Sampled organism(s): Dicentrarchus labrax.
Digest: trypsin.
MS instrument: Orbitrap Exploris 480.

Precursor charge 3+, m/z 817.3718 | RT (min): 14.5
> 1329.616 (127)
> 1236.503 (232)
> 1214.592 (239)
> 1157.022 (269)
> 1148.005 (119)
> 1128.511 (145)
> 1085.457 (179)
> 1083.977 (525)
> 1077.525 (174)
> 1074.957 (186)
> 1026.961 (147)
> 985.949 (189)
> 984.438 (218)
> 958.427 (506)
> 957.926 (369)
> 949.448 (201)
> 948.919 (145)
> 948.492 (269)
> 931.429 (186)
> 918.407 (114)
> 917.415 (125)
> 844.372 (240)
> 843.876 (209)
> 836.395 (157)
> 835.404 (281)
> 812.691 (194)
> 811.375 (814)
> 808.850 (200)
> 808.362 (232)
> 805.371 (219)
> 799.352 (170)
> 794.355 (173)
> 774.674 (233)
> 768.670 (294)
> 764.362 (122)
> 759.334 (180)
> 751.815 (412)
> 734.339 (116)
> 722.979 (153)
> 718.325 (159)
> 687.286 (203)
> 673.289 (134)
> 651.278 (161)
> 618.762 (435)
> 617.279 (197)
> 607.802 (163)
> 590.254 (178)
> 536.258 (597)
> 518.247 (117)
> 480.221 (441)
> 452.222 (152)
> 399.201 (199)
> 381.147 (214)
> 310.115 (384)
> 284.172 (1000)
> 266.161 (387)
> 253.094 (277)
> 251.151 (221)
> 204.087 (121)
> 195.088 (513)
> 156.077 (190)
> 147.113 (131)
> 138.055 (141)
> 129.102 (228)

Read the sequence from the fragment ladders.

Since the precursor at m/z 817.3718 has charge 3+, its neutral mass is 2449.094 Da.

y series, read from the C-terminus, beginning at water plus a proton (19.018):
y1 147.113: +128.095 = K
y2 284.172: +137.059 = H
y3 399.201: +115.029 = D
y4 536.258: +137.057 = H
y5 651.278: +115.020 = D
y6 764.362: +113.084 = L/I
y7 835.404: +71.042 = A
y8 948.492: +113.088 = L/I
y9 1077.525: +129.033 = E
y10 1214.592: +137.067 = H
y11 1329.616: +115.024 = D
Gap between the last y ion and the whole peptide (MH+): 1120.48 = residues left unassigned

b ladder as read from the N-terminus, with a proton (1.007) as the base:
b2 195.088: +194.081 = a gap that could be G + H
b3 310.115: +115.027 = D
b4 381.147: +71.032 = A
b5 480.221: +99.074 = V
b6 617.279: +137.058 = H
b7 718.325: +101.046 = T
b9 984.438: +266.113 = a gap that could be E + H

Across the two ladders, b 984.438 to the complement of y 1329.616: 137.05 = H

From these steps alone: {194.081}DAVHT{266.113}HDHELALDHDHK. Leu and Ile weigh the same, so both are written L.

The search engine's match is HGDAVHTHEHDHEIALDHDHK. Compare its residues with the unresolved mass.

- HG: calculated 194.080, observed 194.081
- HE: calculated 266.102, observed 266.113
Its calculated mass is 2449.091 Da, and the precursor gives 2449.094.

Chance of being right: 0.99
Ion assignments: 129.10 y1-H2O+, 147.11 y1+, 195.09 b2+, 253.09 internal-HD, 266.16 y2-H2O+, 284.17 y2+, 310.12 b3+, 381.15 b4+, 399.20 y3+, 480.22 b5+, 518.25 y4-H2O+, 536.26 y4+, 607.80 y10++, 617.28 b6+, 618.76 b11++, 651.28 y5+, 687.29 b12++, 718.33 b7+, 751.82 b13++, 764.36 y6+, 799.35 b14-H2O++, 808.36 b14++, 811.38 precursor-H2O+++, 835.40 y7+, 843.88 b15++, 844.37 b15++ isotope, 917.42 y15++, 948.49 y8+, 948.92 b17-H2O++, 957.93 b17++, 958.43 b17++ isotope, 984.44 b9+, 985.95 y16++, 1026.96 y17-NH3++, 1074.96 b19-H2O++, 1077.53 y9+, 1083.98 b19++, 1128.51 y19++, 1148.01 y20-H2O++, 1157.02 y20++, 1214.59 y10+, 1236.50 b11+, 1329.62 y11+